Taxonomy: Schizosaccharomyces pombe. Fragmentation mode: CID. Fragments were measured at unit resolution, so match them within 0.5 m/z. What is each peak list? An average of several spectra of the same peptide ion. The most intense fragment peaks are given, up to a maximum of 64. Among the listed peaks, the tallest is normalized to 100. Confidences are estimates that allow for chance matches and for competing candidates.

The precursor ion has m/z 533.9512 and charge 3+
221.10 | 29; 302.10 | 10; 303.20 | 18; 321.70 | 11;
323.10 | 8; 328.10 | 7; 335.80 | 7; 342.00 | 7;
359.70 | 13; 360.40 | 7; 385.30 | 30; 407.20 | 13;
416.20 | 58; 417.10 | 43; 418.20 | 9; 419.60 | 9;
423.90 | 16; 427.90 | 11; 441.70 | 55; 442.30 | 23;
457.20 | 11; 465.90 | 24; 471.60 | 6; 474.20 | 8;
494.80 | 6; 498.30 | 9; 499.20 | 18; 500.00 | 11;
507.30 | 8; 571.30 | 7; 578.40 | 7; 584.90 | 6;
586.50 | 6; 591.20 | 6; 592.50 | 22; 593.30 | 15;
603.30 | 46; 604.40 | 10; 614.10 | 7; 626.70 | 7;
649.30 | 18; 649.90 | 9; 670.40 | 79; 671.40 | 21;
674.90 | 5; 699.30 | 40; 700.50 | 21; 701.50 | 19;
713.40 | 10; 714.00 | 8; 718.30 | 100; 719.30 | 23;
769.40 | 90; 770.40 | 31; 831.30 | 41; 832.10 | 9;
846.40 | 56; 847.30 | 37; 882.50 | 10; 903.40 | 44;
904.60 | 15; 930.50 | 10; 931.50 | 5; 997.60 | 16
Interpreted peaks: 718.30 = y5 | 769.40 = b6 | 670.40 = b5 | 416.20 = y6(2+) | 441.70 = b7(2+) | 603.30 = y4 | 831.30 = y6 | 770.40 = b6+i | 385.30 = b3 or b6(2+) | 465.90 = y7(2+) | 719.30 = y5+i | 592.50 = b9(2+) | 671.40 = b5+i | 303.20 = y2 | 499.20 = b8(2+) | 649.30 = b10(2+) | 997.60 = b8 | 407.20 = y6-18(2+) | 359.70 = y5(2+) | 604.40 = y4+i | 302.10 = y4(2+) | 882.50 = b7 | 930.50 = y7 | 713.40 = b11(2+) or y11-18(2+) | 571.30 = b4 | 335.80 = b5(2+) | 931.50 = y7+i
Best hit: RLDWVVLDWNQR
Confidence: 0.99
Mods: none; Elemental formula: C73H110N22O19; Calculated monoisotopic mass: 1598.8318 Da; Matched intensity: 58%; Protein: N-acetyltransferase ats1 (ats1, P79081); Protein positions: 120-131; Species: Schizosaccharomyces pombe